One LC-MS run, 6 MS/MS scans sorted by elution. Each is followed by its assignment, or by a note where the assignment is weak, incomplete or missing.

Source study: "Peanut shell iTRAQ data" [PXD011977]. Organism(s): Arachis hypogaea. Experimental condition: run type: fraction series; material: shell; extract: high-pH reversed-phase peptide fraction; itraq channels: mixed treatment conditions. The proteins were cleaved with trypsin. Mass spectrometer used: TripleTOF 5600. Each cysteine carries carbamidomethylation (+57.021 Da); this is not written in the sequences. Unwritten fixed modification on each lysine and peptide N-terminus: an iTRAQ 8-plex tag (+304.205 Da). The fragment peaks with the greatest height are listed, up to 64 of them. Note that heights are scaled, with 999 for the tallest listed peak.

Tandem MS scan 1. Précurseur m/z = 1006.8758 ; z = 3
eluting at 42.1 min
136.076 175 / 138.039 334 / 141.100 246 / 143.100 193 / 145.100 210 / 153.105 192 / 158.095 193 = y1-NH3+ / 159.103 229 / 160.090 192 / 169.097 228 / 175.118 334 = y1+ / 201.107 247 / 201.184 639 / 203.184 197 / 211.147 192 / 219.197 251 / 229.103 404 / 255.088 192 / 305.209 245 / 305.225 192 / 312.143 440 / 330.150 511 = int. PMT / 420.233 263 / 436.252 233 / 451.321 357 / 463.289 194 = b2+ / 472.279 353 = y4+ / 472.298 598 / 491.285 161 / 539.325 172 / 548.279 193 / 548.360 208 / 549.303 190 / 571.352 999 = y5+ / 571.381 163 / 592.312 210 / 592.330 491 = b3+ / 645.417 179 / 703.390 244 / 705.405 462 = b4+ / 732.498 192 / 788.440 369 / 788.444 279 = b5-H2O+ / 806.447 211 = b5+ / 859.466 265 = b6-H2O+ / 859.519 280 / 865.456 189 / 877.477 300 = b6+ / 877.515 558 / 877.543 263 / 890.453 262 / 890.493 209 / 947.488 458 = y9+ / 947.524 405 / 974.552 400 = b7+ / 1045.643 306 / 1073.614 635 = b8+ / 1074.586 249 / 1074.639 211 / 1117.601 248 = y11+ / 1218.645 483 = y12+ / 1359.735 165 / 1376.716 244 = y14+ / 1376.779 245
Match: GTEITAPVPMTPAAGTTGLGGFDVPLSR via the M+1 peak, 99%

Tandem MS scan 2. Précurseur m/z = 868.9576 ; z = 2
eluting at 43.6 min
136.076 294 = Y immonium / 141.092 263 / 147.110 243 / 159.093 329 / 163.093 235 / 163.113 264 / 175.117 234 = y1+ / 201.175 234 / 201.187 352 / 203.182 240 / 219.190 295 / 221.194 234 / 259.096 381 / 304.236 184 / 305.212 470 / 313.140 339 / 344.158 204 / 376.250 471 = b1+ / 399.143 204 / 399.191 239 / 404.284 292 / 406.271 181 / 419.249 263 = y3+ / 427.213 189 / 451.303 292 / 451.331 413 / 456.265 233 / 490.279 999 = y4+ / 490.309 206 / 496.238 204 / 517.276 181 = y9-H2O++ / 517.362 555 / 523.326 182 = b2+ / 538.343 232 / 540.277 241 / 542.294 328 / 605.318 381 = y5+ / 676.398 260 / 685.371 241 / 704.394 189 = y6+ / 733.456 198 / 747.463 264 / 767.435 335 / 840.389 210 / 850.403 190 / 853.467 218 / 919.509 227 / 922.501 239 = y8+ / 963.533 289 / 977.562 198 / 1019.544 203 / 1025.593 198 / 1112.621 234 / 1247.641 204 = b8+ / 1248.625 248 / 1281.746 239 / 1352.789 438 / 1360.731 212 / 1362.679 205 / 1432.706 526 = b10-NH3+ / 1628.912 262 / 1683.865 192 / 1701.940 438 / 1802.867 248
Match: AFYEAFVN[+0.9840]AMIR, 99%

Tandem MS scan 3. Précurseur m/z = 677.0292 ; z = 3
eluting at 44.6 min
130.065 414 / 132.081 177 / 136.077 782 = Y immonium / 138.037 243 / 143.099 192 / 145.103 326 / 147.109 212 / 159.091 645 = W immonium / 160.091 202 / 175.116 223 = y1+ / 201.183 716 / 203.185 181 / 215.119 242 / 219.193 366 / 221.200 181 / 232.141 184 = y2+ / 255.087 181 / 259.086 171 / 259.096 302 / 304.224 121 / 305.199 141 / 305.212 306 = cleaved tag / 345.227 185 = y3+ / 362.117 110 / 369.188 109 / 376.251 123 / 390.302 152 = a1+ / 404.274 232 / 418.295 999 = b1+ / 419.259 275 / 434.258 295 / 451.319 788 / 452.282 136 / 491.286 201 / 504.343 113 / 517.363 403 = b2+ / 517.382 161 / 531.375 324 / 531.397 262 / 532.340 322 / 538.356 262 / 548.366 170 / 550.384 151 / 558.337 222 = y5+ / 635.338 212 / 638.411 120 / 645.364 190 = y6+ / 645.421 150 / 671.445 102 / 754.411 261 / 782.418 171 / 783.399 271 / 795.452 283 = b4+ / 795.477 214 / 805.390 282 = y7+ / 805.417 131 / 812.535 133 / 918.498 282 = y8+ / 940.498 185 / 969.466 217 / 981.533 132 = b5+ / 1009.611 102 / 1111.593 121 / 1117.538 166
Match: LVYDWELCSNVIGR via the M+1 peak, 99%

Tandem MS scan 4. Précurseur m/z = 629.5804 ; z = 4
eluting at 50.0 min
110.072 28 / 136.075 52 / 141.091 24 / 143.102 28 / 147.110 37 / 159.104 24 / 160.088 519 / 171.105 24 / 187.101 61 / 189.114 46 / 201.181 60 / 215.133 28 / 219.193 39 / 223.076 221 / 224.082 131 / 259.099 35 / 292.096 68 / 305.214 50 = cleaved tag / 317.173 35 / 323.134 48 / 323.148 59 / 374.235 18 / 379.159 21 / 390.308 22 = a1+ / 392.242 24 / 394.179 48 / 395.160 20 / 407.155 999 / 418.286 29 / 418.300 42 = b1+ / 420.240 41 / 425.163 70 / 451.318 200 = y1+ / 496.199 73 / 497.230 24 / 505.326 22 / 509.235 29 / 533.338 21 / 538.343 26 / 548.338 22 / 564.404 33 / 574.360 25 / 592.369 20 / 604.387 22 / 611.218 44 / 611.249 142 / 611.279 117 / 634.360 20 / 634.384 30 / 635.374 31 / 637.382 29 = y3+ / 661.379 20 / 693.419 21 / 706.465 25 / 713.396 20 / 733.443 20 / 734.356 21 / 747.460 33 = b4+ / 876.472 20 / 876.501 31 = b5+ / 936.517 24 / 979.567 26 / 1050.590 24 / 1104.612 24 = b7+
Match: LTDIEVELTEMNAN[+0.9840]GEK, 50%; else LTDIEVELTEMN[+0.9840]ANGEK, 15%; else LTDIEVELTEMNANGEK via the M+1 peak, 10%
A deamidated peptide is hard to tell from a heavier isotope of the unmodified one.

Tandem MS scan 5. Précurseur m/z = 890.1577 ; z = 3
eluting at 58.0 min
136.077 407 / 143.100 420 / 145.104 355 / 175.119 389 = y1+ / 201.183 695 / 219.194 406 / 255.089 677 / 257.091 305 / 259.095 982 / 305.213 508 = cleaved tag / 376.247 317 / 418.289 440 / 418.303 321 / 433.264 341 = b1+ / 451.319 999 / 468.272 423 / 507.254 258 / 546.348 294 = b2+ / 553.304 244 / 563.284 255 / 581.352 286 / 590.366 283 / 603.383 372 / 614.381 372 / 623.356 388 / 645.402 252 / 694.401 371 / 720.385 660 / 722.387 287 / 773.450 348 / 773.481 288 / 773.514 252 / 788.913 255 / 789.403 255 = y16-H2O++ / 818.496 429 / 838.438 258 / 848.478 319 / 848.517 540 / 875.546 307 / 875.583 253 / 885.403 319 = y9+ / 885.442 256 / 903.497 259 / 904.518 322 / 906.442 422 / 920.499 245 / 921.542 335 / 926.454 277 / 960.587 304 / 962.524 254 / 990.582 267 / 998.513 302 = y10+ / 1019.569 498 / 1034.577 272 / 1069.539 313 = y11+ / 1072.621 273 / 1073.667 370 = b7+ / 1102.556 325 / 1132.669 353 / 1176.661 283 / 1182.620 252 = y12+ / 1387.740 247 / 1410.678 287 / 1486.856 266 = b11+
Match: QIVVSELAQDVLAINAAANN[+0.9840]GPR, 45%; else QIVVSELAQDVLAIN[+0.9840]AAANNGPR, 10%; else QIVVSELAQDVLAINAAAN[+0.9840]NGPR, 5%
The doubt is over which residue is modified.

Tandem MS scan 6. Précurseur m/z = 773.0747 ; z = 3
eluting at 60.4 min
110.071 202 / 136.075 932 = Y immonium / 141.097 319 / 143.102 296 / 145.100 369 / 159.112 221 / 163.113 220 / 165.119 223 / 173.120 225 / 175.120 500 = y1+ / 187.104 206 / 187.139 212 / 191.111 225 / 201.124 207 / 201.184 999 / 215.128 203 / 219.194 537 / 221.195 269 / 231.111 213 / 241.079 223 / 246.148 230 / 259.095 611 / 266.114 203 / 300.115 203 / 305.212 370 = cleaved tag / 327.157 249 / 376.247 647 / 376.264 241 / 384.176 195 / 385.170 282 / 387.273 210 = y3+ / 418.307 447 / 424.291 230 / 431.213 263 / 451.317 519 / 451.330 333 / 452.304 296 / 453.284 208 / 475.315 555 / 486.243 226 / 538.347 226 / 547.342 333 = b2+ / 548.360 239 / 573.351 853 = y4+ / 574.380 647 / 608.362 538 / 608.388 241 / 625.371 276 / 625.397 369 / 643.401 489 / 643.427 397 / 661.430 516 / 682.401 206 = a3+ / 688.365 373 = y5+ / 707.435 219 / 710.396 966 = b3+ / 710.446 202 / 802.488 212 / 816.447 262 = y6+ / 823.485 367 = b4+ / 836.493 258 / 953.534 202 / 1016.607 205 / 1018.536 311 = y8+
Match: LEYLEEAFTTQN[+0.9840]WIVR, 90%; else LEYLEEAFTTQ[+0.9840]NWIVR, 5%
The doubt is over which residue is modified.